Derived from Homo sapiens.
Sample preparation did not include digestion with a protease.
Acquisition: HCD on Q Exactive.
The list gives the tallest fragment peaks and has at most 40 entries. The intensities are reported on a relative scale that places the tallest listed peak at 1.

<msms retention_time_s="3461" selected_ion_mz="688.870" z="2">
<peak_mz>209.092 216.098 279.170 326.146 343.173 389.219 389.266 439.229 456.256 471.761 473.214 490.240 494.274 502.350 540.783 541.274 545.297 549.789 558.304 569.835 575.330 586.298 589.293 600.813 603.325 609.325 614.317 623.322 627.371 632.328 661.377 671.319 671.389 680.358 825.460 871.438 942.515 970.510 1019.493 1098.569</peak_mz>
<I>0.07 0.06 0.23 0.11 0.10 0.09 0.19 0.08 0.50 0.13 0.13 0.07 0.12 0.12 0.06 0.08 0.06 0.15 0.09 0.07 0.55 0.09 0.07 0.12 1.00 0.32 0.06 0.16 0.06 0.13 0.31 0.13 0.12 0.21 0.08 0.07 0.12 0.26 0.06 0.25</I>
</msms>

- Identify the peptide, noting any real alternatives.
  (pyro)-QPSQKRYVQFL (99%)

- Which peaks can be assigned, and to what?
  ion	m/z
y2	279.170
y6	825.460
b2	209.092
b7	871.438
b8	970.510
b9	1098.569
b9++	549.789
b10++	623.322
y3-H2O	389.219
b9-H2O++	540.783
b9-NH3++	541.274
b10-H2O++	614.317
a8	942.515
precursor-NH3++	680.358

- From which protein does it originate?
  Tensin-3 (TNS3, Q68CZ2), residues 153 to 163.

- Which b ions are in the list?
  b2, b7, b8, b9 and b10.

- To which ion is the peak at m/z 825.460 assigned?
  m/z 825.460 is labelled y6, which refers to the last 6 residues (RYVQFL), charge 1+.